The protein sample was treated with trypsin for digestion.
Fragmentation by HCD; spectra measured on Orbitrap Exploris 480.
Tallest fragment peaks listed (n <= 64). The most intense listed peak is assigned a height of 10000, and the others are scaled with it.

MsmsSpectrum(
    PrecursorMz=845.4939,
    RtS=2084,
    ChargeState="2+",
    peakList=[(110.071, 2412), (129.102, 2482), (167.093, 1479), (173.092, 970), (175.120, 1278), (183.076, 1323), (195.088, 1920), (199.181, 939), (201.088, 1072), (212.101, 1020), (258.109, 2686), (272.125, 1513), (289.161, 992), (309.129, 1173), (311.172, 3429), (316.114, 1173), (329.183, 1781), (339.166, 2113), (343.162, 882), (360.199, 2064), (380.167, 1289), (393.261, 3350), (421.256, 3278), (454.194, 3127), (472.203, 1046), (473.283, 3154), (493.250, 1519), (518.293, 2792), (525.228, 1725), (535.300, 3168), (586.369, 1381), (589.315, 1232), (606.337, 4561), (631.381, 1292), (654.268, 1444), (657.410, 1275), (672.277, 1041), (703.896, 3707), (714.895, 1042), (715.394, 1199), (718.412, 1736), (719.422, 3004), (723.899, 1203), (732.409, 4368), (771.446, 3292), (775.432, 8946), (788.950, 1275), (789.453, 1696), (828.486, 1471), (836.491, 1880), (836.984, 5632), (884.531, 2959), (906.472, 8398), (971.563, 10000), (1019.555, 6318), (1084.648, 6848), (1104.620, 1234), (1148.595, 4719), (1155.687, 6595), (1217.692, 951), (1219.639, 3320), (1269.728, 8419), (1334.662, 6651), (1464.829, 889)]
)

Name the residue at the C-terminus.
R, that is, arginine.

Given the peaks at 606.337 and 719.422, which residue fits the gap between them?
Gap: 113.085 | Match: leucine or isoleucine (L/I) | Residue mass: 113.084

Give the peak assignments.
175.12 (y1) | 289.16 (y2) | 360.20 (y3) | 473.28 (y4) | 586.37 (y5) | 657.41 (y6) | 771.45 (y7) | 884.53 (y8) | 971.56 (y9) | 1084.65 (y10) | 1155.69 (y11) | 1269.73 (y12) | 703.90 (y13^2+) | 732.41 (y14^2+) | 788.95 (y15^2+) | 421.26 (b4) | 535.30 (b5) | 606.34 (b6) | 719.42 (b7) | 1104.62 (b11) | 1217.69 (b12) | 723.90 (y14-NH3^2+) | 589.32 (b6-NH3) | 199.18 (a2) | 393.26 (a4) | 836.49 (precursor-H2O^2+) | 836.98 (precursor-NH3^2+) | 167.09 (GH-CO internal) | 195.09 (GH internal) | 309.13 (GHN internal) | 380.17 (GHNA internal) | 110.07 (H immonium) | 789.45 (y15^2+ 13C)

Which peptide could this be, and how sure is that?
- LLGHNALSLNAILANR - high, 99%
Likely co-fragmented peptide: EAGVDAELMGSLGNSIK (2+), giving 201.09 (b2) | 258.11 (b3) | 472.20 (b5) | 518.29 (y5) | 631.38 (y6) | 718.41 (y7) | 775.43 (y8) | 906.47 (y9) | 1019.56 (y10) | 1148.60 (y11) | 1219.64 (y12) | 1334.66 (y13)